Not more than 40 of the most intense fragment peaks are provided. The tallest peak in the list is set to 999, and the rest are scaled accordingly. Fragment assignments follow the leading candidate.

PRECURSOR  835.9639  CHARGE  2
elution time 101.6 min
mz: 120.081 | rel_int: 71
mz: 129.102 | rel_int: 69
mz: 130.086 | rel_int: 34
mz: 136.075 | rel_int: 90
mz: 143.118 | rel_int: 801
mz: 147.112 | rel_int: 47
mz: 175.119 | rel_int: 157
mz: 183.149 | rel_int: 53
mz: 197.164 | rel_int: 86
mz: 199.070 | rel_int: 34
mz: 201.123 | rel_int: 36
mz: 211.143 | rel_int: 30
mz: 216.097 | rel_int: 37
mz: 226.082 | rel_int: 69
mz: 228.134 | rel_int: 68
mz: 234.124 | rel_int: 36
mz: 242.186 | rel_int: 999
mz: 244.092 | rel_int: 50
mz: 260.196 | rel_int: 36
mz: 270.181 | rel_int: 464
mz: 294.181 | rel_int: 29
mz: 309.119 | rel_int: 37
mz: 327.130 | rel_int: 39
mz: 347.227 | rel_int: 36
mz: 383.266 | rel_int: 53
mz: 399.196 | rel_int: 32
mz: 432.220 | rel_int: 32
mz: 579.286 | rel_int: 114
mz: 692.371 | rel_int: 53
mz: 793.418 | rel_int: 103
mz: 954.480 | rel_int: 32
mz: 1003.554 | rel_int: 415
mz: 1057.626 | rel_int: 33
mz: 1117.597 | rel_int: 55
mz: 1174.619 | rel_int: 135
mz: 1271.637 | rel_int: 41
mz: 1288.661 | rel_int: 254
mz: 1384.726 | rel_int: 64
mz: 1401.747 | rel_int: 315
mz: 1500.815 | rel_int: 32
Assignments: a2 at 242.186; a1 at 143.118; b2 at 270.181; y8 at 1003.554; y12 at 1401.747; y11 at 1288.661; y1 at 175.119; y10 at 1174.619; y4 at 579.286; y6 at 793.418; imm F at 120.081; int. IN at 228.134; y12-NH3 at 1384.726; y9 at 1117.597; b3 at 383.266; int. PI-CO at 183.149; y5 at 692.371; y11-NH3 at 1271.637; y3 at 432.220; int. INGN at 399.196; y13 at 1500.815; int. PI at 211.143
Call: [Carbamidomethyl]-LVINGNPITIFQER - 85% / anything else - 15%
Elemental formula: C75H123N21O22; Monoisotopic mass: 1669.9152 Da; Mass error: -1.1 ppm; Bond coverage: 11 of 13; Taxon: Homo sapiens; Order not shown by the fragments: P7-I8, Q12-E13

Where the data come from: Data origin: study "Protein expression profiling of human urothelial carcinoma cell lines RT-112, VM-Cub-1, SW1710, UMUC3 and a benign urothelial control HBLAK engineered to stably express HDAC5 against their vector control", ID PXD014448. This one is from Homo sapiens. Experimental condition: strain: VM-CUB-1; material: cultured cells; genotype: HDAC5 overexpression (lentiviral); health: urothelial carcinoma; medium: DMEM GlutaMAX with 10% fetal calf serum. Protein cleavage by trypsin. Precursors were fragmented using HCD; instrument: Q Exactive.